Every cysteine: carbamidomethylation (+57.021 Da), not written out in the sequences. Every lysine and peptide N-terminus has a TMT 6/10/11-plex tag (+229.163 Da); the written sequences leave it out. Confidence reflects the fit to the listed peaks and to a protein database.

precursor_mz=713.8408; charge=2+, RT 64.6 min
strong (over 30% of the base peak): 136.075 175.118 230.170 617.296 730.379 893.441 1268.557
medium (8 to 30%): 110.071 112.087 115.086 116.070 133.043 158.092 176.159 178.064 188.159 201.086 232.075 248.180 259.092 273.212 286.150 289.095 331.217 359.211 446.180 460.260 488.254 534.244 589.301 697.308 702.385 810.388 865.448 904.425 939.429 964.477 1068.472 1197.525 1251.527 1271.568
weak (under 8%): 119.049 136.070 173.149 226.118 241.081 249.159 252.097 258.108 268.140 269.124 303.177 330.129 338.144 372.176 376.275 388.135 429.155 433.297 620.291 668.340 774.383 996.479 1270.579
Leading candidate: EEELYACQR, probability 90%
Modified residues: only the fixed ones | Molecular formula: C57[13C]4H96N15[15N]O21S | Error: -6.4 ppm | Explained intensity: 71% | Bond coverage: 8 of 8 | Source protein: Transmembrane protein 59 (TMEM59, Q9BXS4) | Position in protein: 64-72 | Precursor neutral mass: 1425.667 Da | Order not fixed by the main ion series: none
Assignments: 112.087: imm. R-NH3 | 133.043: imm. C(cam) | 136.075: imm. Y | 158.092: y1-NH3 | 175.118: y1 | 230.170: cleaved tag | 232.075: internal AC | 241.081: internal EE-H2O | 259.092: internal EE | 286.150: y2-NH3 | 289.095: internal CQ | 303.177: y2 | 331.217: a1 | 359.211: b1 | 372.176: internal EEL | 446.180: y3-NH3 | 460.260: a2 | 488.254: b2 | 534.244: y4 | 589.301: a3 | 617.296: b3 | 697.308: y5 | 702.385: a4 | 730.379: b4 | 810.388: y6 | 865.448: a5 | 893.441: b5 | 939.429: y7 | 964.477: b6 | 1068.472: y8

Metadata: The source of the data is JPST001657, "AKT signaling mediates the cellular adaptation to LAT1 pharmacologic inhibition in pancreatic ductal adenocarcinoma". The sample is from Homo sapiens. Experimental condition: strain: MIA PaCa-2; material: cells. The digesting enzyme was trypsin. Note that the instrument was Q Exactive.